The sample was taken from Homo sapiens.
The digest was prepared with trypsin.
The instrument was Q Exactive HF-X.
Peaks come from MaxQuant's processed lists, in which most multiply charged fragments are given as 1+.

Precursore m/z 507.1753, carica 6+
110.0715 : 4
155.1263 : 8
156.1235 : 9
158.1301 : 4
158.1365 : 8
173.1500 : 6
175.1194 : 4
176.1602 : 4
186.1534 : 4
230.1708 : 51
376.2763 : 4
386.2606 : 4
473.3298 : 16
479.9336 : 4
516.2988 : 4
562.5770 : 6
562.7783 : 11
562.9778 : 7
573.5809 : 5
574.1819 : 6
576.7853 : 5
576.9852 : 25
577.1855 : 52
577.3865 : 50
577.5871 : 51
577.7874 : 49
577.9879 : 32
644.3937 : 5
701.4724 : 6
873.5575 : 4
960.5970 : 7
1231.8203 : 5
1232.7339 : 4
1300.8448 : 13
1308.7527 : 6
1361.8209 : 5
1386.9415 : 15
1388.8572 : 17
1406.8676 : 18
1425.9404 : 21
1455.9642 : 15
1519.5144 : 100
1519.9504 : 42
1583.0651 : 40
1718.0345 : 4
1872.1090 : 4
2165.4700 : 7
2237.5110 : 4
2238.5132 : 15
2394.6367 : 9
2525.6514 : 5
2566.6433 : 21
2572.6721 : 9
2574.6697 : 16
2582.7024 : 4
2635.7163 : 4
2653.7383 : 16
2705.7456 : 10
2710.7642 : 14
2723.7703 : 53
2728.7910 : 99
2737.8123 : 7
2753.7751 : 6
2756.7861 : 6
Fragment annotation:
y1 +K[TMT6plex]	376.2763
y2 +P	473.3298
y7	1386.9415
y9 +PV	1583.0651
y12 +PK[TMT6plex]K[TMT6plex]	2394.6367
b5	644.3937
b8 +PK[TMT6plex]K[TMT6plex]	1455.9642
precursor^2	1519.5144
tag ion	230.1708
Proposed peptide: AGGTK[TMT6plex]PK[TMT6plex]K[TMT6plex]PVGAAK[TMT6plex]K[TMT6plex]PK[TMT6plex], probable, 85%
PTMs: a TMT 6/10/11-plex tag on K5, a TMT 6/10/11-plex tag on K7, a TMT 6/10/11-plex tag on K8, a TMT 6/10/11-plex tag on K14, a TMT 6/10/11-plex tag on K15 and a TMT 6/10/11-plex tag on K17
Calculated mass: 3037.0081 Da
Error: +0.0 ppm
Intensity explained: 24%
Protein: Histone H1.2 (H1-2, P16403)
Observed mass: 3037.008 Da
Order not shown by the fragments: A1-K5, P6-K8, P9-V10, G11-K15